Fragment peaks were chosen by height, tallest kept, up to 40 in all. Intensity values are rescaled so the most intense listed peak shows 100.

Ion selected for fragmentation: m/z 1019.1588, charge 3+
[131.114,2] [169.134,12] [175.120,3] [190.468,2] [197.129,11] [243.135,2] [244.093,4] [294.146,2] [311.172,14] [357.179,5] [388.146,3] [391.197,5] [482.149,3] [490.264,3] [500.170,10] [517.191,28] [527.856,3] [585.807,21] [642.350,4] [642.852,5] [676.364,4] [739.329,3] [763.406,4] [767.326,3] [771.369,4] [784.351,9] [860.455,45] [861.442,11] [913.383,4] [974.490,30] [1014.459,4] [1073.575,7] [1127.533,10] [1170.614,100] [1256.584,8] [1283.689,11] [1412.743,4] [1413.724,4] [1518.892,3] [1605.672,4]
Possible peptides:
1. ASDNEPGIEM(+15.99)QVENLELPVNPSSVVSER: near certain
Modifications: oxidation on M10; Protein: 5-hydroxytryptamine receptor 2C (HTR2C, P28335); Taxon: Homo sapiens; Residues the ladder does not order: A1-N4, P6-I8, M10-L15, S23-V24, S26-E27
Peak annotations: {"int. PV-CO": 169.13, "y1": 175.12, "int. PV": 197.13, "int. IE": 243.14, "int. NE": 244.09, "int. PVN": 311.17, "int. QVE": 357.18, "b4": 388.15, "y3": 391.20, "y4": 490.26, "b5-NH3": 500.17, "b5": 517.19, "y11^2": 585.81, "y12^2": 642.35, "y12^2 isotope": 642.85, "y6": 676.36, "y7": 763.41, "b8-NH3": 767.33, "b8": 784.35, "y8": 860.46, "b9": 913.38, "y9": 974.49, "y10": 1073.58, "y20-H2O^2": 1127.53, "y11": 1170.61, "y12": 1283.69, "y13": 1412.74}

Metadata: The analysed material came from Homo sapiens. The digestion used trypsin. The technique used to fragment the peptides was HCD.